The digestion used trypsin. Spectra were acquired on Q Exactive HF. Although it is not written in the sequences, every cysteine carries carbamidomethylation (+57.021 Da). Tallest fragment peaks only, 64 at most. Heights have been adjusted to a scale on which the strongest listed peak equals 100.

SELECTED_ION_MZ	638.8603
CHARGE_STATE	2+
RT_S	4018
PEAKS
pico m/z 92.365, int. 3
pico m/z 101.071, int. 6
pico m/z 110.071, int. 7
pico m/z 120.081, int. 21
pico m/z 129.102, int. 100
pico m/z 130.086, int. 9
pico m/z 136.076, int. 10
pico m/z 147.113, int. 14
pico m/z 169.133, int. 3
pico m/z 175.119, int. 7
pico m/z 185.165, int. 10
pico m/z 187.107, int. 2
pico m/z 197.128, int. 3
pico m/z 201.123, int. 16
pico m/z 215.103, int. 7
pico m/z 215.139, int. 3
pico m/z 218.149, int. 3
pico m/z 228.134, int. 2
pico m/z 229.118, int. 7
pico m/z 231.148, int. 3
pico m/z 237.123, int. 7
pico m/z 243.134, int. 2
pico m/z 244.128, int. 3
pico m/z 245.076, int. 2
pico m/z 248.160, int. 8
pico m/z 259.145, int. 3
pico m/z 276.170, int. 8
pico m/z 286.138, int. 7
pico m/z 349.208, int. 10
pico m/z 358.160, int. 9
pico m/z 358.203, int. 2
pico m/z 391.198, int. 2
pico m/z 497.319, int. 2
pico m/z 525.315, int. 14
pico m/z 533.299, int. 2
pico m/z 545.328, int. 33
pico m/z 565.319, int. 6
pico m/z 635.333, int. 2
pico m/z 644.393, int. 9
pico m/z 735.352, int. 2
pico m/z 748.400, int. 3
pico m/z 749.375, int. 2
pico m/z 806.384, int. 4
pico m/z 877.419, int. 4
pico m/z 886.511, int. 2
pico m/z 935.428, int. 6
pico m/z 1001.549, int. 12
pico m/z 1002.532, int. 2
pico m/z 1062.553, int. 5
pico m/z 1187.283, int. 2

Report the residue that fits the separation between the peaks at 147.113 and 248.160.
Peak-to-peak difference 101.047; matches threonine (T), residue mass 101.048.

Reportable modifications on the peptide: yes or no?
No.

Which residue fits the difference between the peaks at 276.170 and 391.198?
With a residue mass of 115.027, aspartate (D) matches the gap of 115.028.

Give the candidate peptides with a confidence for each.
FKDEIVPVTTK (0.99)

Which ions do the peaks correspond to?
120.081: Imm-F
129.102: y1-H2O
130.086: y1-NH3
147.113: y1
248.160: y2
259.145: b2-NH3
276.170: b2
349.208: y3
358.160: DEI internal
391.198: b3
545.328: y5
644.393: y6
1001.549: y9

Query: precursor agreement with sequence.
The deviation from the calculated m/z of 638.8610 is -1.1 ppm.

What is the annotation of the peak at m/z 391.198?
The m/z 391.198 peak is b3, meaning the first 3 residues (FKD), charge 1+.